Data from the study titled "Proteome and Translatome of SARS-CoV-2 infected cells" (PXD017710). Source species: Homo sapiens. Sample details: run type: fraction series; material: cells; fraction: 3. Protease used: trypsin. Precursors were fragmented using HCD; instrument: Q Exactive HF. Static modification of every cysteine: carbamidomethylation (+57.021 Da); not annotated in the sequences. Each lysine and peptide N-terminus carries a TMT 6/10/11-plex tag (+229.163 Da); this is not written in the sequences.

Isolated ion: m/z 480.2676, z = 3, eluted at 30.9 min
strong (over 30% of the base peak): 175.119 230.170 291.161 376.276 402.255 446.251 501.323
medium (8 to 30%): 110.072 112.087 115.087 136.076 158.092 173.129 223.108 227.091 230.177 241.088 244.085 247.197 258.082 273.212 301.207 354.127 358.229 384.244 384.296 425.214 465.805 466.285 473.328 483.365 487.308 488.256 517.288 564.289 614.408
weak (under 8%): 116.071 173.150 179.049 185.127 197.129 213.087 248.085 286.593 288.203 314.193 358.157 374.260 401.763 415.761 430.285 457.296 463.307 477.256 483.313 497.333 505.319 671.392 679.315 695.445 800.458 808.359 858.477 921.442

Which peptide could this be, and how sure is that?
1) ATVLEDSYRR (confidence 99%)

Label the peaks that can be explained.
{"175.12": "y1 +R", "291.16": "y4^2 +SYR", "301.21": "b1 +A", "402.26": "b2 +T", "501.32": "b3 +V", "614.41": "b4 +L", "858.48": "b6 +ED", "158.09": "y1-NH3", "314.19": "y2-NH3", "477.26": "y3-NH3", "564.29": "y4-NH3", "679.32": "y5-NH3", "808.36": "y6-NH3", "921.44": "y7-NH3", "384.24": "b2-H2O", "483.31": "b3-H2O", "273.21": "a1", "374.26": "a2", "473.33": "a3", "112.09": "imm. R-NH3", "136.08": "imm. Y", "230.17": "tag ion"}

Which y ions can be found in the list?
y1 and y4.

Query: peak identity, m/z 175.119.
At m/z 175.119: y1, corresponding to the last residue (R), charge 1+.